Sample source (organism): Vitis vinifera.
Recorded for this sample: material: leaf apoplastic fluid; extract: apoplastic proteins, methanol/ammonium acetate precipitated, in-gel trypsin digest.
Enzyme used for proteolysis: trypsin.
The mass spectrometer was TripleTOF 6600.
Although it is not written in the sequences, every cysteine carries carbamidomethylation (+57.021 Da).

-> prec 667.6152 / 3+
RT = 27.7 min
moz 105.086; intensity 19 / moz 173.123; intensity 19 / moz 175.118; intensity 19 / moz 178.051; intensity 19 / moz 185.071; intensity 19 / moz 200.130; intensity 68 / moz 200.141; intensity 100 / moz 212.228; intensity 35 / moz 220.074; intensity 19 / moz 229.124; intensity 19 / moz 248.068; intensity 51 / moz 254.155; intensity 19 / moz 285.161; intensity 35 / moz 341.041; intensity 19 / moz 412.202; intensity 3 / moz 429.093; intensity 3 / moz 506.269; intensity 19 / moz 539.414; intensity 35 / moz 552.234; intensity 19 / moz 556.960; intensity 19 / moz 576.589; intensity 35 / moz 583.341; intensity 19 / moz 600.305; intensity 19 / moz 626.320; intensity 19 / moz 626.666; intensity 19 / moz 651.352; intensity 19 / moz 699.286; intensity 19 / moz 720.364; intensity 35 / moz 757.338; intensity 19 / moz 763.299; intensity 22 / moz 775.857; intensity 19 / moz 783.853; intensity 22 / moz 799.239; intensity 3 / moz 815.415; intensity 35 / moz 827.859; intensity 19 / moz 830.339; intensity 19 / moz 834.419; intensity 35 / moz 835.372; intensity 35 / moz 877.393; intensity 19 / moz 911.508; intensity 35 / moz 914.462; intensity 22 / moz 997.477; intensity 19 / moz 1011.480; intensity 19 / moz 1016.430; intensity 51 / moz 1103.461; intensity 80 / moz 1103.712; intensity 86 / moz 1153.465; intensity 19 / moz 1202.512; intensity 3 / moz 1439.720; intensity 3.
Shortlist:
1. SCVEEGHVSSVMCSYNR - very strong
Modified residues: only the fixed ones | Elemental formula: C79H125N25O30S3 | Error: +2.6 ppm | Matched intensity: 25% | Bond coverage: 8 of 16 | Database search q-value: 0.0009 | Stretches of unproven order: S1-C2, E4-H7, S10-V11, C13-N16
Fragment ions: 175.118 y1; 220.074 a2; 248.068 b2; 552.234 y9++; 699.286 y5; 827.859 y14++; 830.339 y6; 877.393 y15++; 1016.430 y8; 1103.461 y9; 1153.465 b11-H2O; 1202.512 y10